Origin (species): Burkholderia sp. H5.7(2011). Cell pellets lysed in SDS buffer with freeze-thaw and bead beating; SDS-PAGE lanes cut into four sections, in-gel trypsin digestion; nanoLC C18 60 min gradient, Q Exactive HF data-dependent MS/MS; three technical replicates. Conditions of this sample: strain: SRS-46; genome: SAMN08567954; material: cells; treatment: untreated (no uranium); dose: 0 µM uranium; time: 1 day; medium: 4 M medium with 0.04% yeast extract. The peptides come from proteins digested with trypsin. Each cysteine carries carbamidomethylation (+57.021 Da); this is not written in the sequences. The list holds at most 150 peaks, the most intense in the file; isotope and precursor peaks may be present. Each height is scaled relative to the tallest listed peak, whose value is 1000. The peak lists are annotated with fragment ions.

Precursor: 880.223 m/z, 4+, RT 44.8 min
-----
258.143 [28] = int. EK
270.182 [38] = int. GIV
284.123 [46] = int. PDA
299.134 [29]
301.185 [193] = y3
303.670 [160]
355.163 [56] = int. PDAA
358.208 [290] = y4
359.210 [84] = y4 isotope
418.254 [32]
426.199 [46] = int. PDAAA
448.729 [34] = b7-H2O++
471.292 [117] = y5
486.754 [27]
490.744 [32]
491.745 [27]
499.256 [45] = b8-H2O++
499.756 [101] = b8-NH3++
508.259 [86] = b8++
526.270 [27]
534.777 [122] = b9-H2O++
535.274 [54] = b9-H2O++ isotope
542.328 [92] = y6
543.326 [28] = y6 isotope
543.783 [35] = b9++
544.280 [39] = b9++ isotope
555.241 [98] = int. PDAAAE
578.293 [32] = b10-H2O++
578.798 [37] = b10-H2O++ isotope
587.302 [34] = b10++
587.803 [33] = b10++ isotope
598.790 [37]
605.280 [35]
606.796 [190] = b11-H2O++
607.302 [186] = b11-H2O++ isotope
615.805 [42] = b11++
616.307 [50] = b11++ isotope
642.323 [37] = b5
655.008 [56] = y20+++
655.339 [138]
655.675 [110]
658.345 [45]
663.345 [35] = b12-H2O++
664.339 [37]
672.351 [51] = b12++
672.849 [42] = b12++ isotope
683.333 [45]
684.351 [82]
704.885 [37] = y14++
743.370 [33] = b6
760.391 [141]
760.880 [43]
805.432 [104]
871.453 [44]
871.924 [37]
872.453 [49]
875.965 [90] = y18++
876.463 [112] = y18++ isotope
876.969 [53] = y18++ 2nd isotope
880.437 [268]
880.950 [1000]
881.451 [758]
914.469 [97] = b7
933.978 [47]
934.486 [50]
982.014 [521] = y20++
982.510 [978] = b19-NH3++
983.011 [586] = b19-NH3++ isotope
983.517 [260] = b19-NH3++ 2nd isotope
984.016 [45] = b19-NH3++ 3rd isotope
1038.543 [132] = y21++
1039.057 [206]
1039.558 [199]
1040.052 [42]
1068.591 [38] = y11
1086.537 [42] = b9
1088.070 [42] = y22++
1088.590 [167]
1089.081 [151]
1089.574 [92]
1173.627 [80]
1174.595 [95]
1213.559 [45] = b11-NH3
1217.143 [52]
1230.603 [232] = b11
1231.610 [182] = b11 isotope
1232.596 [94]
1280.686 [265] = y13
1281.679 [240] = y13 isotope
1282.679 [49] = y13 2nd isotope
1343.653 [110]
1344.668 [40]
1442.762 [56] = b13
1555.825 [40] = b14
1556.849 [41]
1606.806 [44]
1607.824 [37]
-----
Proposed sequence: RLDQETK[+43.0058]TASGIVIPDAAAEKPDQGEVLAIGPGK, 90%
Modifications: carbamylation on K7 | Molecular formula: C151H253N43O53 | Monoisotopic mass: 3516.8424 Da | Matched intensity: 58% | Bonds covered: 18 of 33 | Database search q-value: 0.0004 | Measured neutral mass: 3516.863 Da | Residues the ladder does not order: R1-E5, P15-D16, A17-E20, P22-D23, Q24-L28, P32-K34